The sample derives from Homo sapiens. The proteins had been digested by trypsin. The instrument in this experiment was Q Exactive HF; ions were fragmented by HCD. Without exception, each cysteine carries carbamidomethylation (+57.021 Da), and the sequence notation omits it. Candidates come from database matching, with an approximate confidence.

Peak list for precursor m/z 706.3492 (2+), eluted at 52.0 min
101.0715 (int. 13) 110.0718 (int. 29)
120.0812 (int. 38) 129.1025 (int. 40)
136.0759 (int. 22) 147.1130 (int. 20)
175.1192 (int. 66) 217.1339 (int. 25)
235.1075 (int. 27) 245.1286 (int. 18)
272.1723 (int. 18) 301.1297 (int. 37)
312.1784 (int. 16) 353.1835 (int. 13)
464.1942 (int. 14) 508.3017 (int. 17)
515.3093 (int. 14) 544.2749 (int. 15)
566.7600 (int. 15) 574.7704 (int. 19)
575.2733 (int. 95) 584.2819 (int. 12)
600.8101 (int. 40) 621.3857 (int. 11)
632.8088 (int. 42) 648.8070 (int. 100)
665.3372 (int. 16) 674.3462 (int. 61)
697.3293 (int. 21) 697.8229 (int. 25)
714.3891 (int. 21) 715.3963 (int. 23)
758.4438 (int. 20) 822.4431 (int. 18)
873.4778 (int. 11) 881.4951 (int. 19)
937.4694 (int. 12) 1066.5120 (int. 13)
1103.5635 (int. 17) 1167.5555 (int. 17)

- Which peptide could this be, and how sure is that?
  FPTEDHLM[+15.9949]IHR
Reliability: 99%

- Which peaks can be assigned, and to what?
  y9-18^2 = 575.2733; y1 = 175.1192; p-64^2 = 674.3462; y10^2 = 632.8088; y10-64^2 = 600.8101; imm(F) = 120.0812; imm(H) = 110.0718; a2 = 217.1339; y6-64 = 758.4438; b2 = 245.1286; y6 = 822.4431; y9-64 = 1103.5635; y9 = 1167.5555; y4-64 = 508.3017; y2 = 312.1784; y8 = 1066.5120; y9^2 = 584.2819; y7 = 937.4694; y5-64 = 621.3857